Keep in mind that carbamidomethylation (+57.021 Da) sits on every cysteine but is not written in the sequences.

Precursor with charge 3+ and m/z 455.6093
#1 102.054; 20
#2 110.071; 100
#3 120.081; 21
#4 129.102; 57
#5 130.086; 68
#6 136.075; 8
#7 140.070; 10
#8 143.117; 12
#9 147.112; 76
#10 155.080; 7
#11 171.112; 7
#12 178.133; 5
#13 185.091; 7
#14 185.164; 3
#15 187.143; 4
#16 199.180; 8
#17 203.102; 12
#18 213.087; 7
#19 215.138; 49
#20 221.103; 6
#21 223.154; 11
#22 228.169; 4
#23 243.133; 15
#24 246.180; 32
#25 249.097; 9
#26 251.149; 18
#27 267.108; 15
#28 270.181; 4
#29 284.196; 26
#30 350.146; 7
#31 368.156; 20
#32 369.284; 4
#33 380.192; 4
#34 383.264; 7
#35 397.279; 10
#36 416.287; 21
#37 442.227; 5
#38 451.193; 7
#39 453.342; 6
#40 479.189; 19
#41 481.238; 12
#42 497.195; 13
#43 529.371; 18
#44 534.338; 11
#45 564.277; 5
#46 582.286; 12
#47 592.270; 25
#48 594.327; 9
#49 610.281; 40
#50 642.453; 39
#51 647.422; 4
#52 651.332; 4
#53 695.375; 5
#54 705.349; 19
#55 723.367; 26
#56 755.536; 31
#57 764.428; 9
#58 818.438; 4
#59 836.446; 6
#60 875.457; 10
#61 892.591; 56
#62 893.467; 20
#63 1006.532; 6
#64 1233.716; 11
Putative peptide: IETEHLLIGLVK (0.99)
Modified residues: none | Formula: C63H109N15O18 | Matched intensity: 81% | Backbone bonds with an ion: 8 of 11 | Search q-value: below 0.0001 | Protein: Pyrophosphate--fructose 6-phosphate 1-phosphotransferase (pfp, A0AA87TFM1) | Location: 389-400 | Neutral mass: 1363.806 Da
Annotated peaks:
#1 102.054; 20 (imm E)
#2 110.071; 100 (imm H)
#3 120.081; 21 (?)
#4 129.102; 57 (y1-H2O)
#5 130.086; 68 (y1-NH3)
#6 136.075; 8 (?)
#7 140.070; 10 (?)
#8 143.117; 12 (IG-CO internal)
#9 147.112; 76 (y1)
#10 155.080; 7 (?)
#11 171.112; 7 (IG internal)
#12 178.133; 5 (?)
#13 185.091; 7 (?)
#14 185.164; 3 (?)
#15 187.143; 4 (?)
#16 199.180; 8 (?)
#17 203.102; 12 (?)
#18 213.087; 7 (?)
#19 215.138; 49 (a2)
#20 221.103; 6 (?)
#21 223.154; 11 (HL-CO internal)
#22 228.169; 4 (y2-H2O)
#23 243.133; 15 (b2)
#24 246.180; 32 (y2)
#25 249.097; 9 (EH-H2O internal)
#26 251.149; 18 (HL internal)
#27 267.108; 15 (EH internal)
#28 270.181; 4 (GLV internal)
#29 284.196; 26 (LIG internal)
#30 350.146; 7 (TEH-H2O internal)
#31 368.156; 20 (TEH internal)
#32 369.284; 4 (?)
#33 380.192; 4 (EHL internal)
#34 383.264; 7 (IGLV internal)
#35 397.279; 10 (LLIG internal)
#36 416.287; 21 (y4)
#37 442.227; 5 (?)
#38 451.193; 7 (?)
#39 453.342; 6 (?)
#40 479.189; 19 (?)
#41 481.238; 12 (TEHL internal)
#42 497.195; 13 (ETEH internal)
#43 529.371; 18 (y5)
#44 534.338; 11 (?)
#45 564.277; 5 (?)
#46 582.286; 12 (a5)
#47 592.270; 25 (b5-H2O)
#48 594.327; 9 (?)
#49 610.281; 40 (b5)
#50 642.453; 39 (y6)
#51 647.422; 4 (?)
#52 651.332; 4 (?)
#53 695.375; 5 (a6)
#54 705.349; 19 (b6-H2O)
#55 723.367; 26 (b6)
#56 755.536; 31 (y7)
#57 764.428; 9 (?)
#58 818.438; 4 (b7-H2O)
#59 836.446; 6 (b7)
#60 875.457; 10 (?)
#61 892.591; 56 (y8)
#62 893.467; 20 (?)
#63 1006.532; 6 (?)
#64 1233.716; 11 (y11-H2O)

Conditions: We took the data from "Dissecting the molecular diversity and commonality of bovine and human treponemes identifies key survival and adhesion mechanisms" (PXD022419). Sample conditions: material: cell pellet. Digestion was done with trypsin. For these measurements the instrument was Q Exactive.